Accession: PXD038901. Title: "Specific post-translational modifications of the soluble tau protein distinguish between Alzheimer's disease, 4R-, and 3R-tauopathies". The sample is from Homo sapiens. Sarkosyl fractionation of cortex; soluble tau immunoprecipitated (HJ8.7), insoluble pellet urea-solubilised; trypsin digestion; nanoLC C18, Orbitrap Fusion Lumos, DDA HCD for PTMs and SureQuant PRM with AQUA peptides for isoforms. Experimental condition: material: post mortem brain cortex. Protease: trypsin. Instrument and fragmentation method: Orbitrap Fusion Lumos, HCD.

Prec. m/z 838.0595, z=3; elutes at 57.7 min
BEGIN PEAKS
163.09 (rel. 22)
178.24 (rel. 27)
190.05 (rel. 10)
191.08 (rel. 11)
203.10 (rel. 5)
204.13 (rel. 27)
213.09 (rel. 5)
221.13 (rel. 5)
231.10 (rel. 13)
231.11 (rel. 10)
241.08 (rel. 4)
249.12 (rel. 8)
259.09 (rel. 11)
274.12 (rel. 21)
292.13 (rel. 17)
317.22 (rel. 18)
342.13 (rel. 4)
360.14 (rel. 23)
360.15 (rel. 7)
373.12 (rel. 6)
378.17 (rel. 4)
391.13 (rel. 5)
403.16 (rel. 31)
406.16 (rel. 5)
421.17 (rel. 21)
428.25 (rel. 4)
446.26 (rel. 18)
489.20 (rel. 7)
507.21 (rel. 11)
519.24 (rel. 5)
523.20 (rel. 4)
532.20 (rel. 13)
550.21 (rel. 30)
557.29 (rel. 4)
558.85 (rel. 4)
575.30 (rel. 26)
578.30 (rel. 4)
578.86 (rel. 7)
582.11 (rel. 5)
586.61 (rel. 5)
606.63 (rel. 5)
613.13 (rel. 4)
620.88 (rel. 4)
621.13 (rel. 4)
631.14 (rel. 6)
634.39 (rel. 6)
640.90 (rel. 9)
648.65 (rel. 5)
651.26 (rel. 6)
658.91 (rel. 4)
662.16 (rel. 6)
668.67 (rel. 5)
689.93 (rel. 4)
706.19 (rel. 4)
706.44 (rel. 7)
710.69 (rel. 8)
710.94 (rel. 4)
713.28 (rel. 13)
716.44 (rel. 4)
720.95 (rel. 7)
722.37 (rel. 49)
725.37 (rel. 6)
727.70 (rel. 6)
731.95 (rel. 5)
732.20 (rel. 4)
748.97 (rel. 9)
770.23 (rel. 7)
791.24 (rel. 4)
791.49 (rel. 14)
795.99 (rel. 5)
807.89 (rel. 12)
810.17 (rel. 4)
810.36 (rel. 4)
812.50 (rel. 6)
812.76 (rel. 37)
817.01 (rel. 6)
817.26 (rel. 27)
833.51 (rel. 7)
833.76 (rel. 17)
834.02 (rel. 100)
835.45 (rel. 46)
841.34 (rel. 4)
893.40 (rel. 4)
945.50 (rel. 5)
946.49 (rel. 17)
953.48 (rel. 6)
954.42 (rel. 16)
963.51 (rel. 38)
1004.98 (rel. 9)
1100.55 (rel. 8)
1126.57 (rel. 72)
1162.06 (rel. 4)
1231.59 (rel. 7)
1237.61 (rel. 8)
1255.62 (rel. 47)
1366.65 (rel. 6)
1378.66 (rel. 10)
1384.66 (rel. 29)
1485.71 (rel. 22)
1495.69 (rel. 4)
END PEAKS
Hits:
- (ac)-M(ox)NSLSEANTKFMFDLFQQFR	90%
Molecular formula: C112H166N28O34S2 | Precursor mass error: +0.2 ppm | Share of listed intensity explained: 6% | Bond coverage: 9 of 19 | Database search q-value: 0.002 | Order not fixed by the main ion series: N2-S3, S5-K10, D14-L15, Q17-R20
Fragment ions: 190.05 = b(1), 373.12 = b(3)-H2O, 391.13 = b(3), 578.30 = y(4), 725.37 = y(5), 953.48 = y(7), 1004.98 = y(16)²⁺, 1100.55 = y(8), 1162.06 = y(19)²⁺, 1231.59 = y(9), 1378.66 = y(10), 1495.69 = b(13)-CH4SO